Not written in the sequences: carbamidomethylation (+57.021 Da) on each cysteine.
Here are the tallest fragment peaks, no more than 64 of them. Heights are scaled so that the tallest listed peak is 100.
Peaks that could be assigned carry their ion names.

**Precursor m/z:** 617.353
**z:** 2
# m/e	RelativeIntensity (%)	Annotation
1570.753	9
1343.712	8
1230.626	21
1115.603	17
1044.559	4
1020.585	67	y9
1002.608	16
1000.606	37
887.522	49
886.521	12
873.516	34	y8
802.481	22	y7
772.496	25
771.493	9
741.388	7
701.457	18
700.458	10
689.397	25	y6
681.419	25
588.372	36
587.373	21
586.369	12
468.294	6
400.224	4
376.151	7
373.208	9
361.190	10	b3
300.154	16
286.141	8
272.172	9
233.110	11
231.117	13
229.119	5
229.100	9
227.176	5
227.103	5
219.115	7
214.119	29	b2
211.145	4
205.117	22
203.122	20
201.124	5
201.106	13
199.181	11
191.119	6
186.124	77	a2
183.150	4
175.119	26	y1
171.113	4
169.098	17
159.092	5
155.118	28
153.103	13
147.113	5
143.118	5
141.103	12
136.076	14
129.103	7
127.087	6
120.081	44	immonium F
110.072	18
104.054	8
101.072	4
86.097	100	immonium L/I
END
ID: NVFALTNVLSR
ID confidence: high, 99%
Competing matches: none
Matched intensity: 39% | Cleavages seen: 5 of 10 | Protein: histidine kinase (barA2, A0ABY3Z8S2) | Precursor neutral mass: 1232.691 Da

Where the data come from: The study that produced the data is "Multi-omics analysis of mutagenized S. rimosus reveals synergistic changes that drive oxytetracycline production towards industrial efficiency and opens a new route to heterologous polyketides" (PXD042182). organism=Streptomyces rimosus subsp. rimosus. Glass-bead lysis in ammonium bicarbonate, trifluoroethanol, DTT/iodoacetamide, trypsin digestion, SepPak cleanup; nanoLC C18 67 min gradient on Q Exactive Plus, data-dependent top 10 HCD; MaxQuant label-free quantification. Recorded for this sample: material: cells. The proteins had been digested by trypsin. Charge deconvolution was applied to those fragments whose charge was readable.